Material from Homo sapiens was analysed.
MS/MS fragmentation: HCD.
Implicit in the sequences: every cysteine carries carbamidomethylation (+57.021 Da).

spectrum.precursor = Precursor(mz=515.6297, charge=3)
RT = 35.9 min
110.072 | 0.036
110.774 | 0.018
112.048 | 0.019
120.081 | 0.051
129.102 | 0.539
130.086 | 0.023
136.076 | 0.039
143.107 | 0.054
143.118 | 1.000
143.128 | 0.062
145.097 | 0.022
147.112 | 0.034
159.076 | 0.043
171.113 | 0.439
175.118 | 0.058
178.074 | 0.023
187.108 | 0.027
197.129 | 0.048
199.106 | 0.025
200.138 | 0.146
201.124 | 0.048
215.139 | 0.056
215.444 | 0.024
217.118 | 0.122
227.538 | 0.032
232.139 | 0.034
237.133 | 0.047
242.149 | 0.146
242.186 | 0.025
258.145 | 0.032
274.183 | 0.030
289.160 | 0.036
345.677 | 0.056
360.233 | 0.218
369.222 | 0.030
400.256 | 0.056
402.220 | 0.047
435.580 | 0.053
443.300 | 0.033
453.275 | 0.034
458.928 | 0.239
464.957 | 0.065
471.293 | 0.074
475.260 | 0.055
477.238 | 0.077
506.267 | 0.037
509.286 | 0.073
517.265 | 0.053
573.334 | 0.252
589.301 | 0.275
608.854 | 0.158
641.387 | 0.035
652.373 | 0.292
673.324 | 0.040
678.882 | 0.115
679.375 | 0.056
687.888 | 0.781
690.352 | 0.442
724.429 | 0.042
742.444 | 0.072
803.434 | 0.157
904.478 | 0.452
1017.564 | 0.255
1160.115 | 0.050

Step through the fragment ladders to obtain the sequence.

The precursor's neutral mass is 1543.867 Da, given m/z 515.6297 and charge 3+.

The y series is read from the C-terminus and starts from water plus a proton (19.018):
y1 175.118: +156.100 = R
y2 232.139: +57.021 = G
y3 360.233: +128.094 = K
y4 475.260: +115.027 = D
y5 589.301: +114.041 = N
y6 690.352: +101.051 = T
y7 803.434: +113.082 = L/I
y8 904.478: +101.044 = T
y9 1017.564: +113.086 = L/I
Going from the last y ion to the whole peptide (MH+): 527.31 = unidentified residues

b ions: N-terminus first, starting mass one proton (1.007):
b 641.387: +640.380 = unidentified residues
b 742.444: +101.057 = T

Sequence with mass gaps: [gap 527.31]LTLTNDKGR. L stands for leucine or isoleucine, which have the same mass.

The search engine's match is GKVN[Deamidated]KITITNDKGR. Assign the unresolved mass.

527.31: GKVN[Deamidated]K, 527.307 by calculation
Total: 1543.868 Da calculated, 1543.867 Da from the precursor.

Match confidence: 98%
Matched peaks:
  904.478 y8
  690.352 y6
  589.301 y5
  1017.564 y9
  573.334 y10++
  360.233 y3
  803.434 y7
  471.293 int KVN[Deamidated]K
  509.286 y9++
  742.444 b7
  175.118 y1
  345.677 y6++
  475.260 y4
  402.220 y7++
  724.429 b7-H2O
  673.324 y6-NH3
  641.387 b6
  232.139 y2